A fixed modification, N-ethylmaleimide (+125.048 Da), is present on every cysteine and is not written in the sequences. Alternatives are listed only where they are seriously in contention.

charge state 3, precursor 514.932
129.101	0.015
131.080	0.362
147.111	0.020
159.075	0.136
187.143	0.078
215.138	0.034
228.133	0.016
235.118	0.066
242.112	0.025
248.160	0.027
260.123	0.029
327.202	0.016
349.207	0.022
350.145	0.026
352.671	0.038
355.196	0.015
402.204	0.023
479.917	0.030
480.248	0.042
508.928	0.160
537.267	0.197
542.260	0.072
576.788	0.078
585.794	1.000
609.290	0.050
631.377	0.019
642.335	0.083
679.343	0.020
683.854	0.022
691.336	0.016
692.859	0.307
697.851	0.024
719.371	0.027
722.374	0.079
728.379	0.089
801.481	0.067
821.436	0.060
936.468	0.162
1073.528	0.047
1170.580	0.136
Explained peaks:
147.111	y1 +K
248.160	y2 +T
349.207	y3 +T
480.248	y4 +M
609.290	y5 +E
722.374	y6 +L
821.436	y7 +V
936.468	y8 +D
1073.528	y9 +H
537.267	y9^2
1170.580	y10 +P
585.794	y10^2
642.335	y11^2 +L
692.859	y12^2 +T
728.379	y13^2 +A
159.075	b2 +SA
260.123	b3 +T
129.101	y1-H2O
576.788	y10-H2O^2
683.854	y12-H2O^2
719.371	y13-H2O^2
242.112	b3-H2O
355.196	b4-H2O
352.671	b7-H2O^2
402.204	b8-H2O^2
131.080	a2
508.928	precursor-H2O^3
187.143	int. TL-CO
215.138	int. TL
235.118	int. PH
350.145	int. PHD
691.336	int. PHDVLE
Assignment: SATLPHDVLEMTTK
Confidence: 99%
Molecular formula: C66H111N17O23S
Bond coverage: 13 of 13
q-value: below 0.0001
Observed mass: 1541.774 Da

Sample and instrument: Species listed for the study: Yarrowia lipolytica and Rhodotorula toruloides. The protein sample was treated with trypsin for digestion. The fragments were produced by HCD.